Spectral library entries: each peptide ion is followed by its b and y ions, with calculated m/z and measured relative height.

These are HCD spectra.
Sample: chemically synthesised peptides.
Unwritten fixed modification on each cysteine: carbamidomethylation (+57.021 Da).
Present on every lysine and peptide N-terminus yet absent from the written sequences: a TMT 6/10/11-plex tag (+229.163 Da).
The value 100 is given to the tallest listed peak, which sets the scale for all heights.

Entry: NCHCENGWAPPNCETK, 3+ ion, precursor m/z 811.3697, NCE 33
537.776 100 (y7++), 1074.545 24 (y7), 551.224 23 (b7++), 679.782 19 (b9++), 489.250 13 (y6++)
977.492 13 (y6), 522.713 8 (b6++), 477.323 6 (y2), 766.397 6 (y4), 1358.557 6 (b9)
641.303 5 (b3), 644.263 5 (b8++), 880.440 5 (y5), 1287.520 5 (b8), 376.276 4 (y1)
606.366 4 (y3), 401.170 3 (b4++), 465.692 3 (b5++), 801.333 3 (b4), 1101.440 3 (b7)
1145.582 3 (y8), 573.295 2 (y8++), 930.376 2 (b5), 1044.419 2 (b6), 728.308 1 (b10++)

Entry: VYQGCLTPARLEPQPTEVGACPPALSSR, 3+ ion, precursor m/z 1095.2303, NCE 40
329.239 100 (b1), 727.410 83 (y7), 1051.544 56 (b7), 1015.499 49 (y10), 809.435 48 (b12++)
492.302 47 (b2), 175.119 41 (y1), 837.413 41 (b5), 1441.710 40 (y14), 1114.567 39 (y11)
620.361 36 (b3), 950.497 34 (b6), 1666.822 34 (y16), 921.990 32 (b14++), 1085.562 27 (b17++)
677.382 19 (b4), 688.371 17 (b10++), 887.440 17 (y8), 630.357 16 (y6), 1163.607 13 (b19++)
1117.073 12 (y21++), 1243.610 12 (y12), 1332.665 12 (y25++), 1478.226 12 (y27++), 349.183 11 (y3)
958.477 11 (y9), 1344.658 11 (y13), 1555.286 10 (b27++), 262.151 9 (y2), 1021.041 9 (b16++)
1199.125 9 (b20++), 1224.139 8 (y23++), 462.267 7 (y4), 744.913 7 (b11++), 1167.597 7 (y22++)
1396.695 7 (y26++), 1219.634 6 (b9), 533.304 5 (y5), 970.517 5 (b15++), 1135.096 5 (b18++)
857.961 4 (b13++), 1279.141 4 (b21++), 1304.155 4 (y24++), 315.682 3 (y6++), 364.208 3 (y7++)
1068.547 3 (y20++), 721.359 2 (y14++)

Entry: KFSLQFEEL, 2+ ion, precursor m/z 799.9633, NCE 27
734.416 100 (b8++), 669.895 80 (b7++), 531.839 37 (b5++), 605.373 32 (b6++), 467.810 6 (b4++)
587.428 5 (b1), 1062.671 5 (b5), 934.613 4 (b4), 261.145 3 (y2), 132.102 2 (y1)
390.187 2 (y3), 537.255 2 (y4), 665.314 2 (y5), 821.529 2 (b3), 1209.740 2 (b6)
1338.782 1 (b7)

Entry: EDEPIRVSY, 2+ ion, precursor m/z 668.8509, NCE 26
863.462 100 (y7), 474.240 83 (b2), 603.282 68 (b3), 734.420 58 (y6), 485.264 38 (b6++)
578.314 36 (b8++), 978.489 22 (y8), 813.419 17 (b5), 534.798 14 (b7++), 359.213 13 (b1)
269.113 10 (y2), 368.182 4 (y3), 182.081 3 (y1)

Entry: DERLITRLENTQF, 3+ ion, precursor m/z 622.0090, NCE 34
345.197 100 (b1), 760.415 43 (y12++), 166.086 23 (y1), 315.674 23 (b3++), 474.240 7 (b2)
695.894 7 (y11++), 372.216 3 (b4++), 428.758 3 (b5++), 557.333 3 (b7++), 785.941 3 (b11++)
849.970 3 (b12++)

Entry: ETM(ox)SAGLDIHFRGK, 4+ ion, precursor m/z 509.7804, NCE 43
460.260 100 (b2), 493.809 98 (y6++), 636.375 94 (y9++), 551.322 55 (y7++), 359.213 44 (b1)
607.296 35 (b3), 437.266 33 (y5++), 433.297 29 (y2), 694.328 22 (b4), 376.276 20 (y1)
368.737 17 (y4++), 607.864 17 (y8++), 671.893 15 (y10++), 715.409 11 (y11++), 822.386 6 (b6)
291.847 5 (y5+++), 873.526 5 (y5), 736.467 4 (y4), 765.365 2 (b5)